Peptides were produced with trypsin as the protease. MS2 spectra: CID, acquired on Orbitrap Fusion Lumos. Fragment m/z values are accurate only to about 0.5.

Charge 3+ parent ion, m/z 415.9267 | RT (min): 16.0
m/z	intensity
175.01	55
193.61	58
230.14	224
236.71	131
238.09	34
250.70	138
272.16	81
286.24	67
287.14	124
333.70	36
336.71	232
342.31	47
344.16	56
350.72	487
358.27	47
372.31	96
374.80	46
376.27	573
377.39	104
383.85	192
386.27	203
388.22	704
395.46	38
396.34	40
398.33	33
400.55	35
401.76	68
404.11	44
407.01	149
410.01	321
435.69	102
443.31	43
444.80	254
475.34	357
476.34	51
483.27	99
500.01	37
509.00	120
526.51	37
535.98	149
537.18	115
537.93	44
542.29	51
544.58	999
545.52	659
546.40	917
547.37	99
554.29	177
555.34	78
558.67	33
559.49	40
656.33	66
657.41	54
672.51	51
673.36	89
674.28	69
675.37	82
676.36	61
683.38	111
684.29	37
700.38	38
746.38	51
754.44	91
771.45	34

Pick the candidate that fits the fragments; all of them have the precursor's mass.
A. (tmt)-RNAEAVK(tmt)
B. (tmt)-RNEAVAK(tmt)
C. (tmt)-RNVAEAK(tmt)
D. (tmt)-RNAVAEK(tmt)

Choice A, (tmt)-RNAEAVK(tmt). Looking at matched b and y ions, we get 15 for A, 11 for B, 8 for C and 9 for D.

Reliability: 99%
Fragment assignments:
546.40 y3+
376.27 y1+
350.72 b4++
475.34 y2+
410.01 precursor-H2O+++
386.27 b1+ or b5++
554.29 b3-NH3+
250.70 b2++
377.39 y1+ M+1
435.69 b6++
547.37 y3+ M+1
483.27 b2-NH3+
675.37 y4+
555.34 b3-NH3+ M+1
476.34 y2+ M+1
746.38 y5+
700.38 b4+
771.45 b5+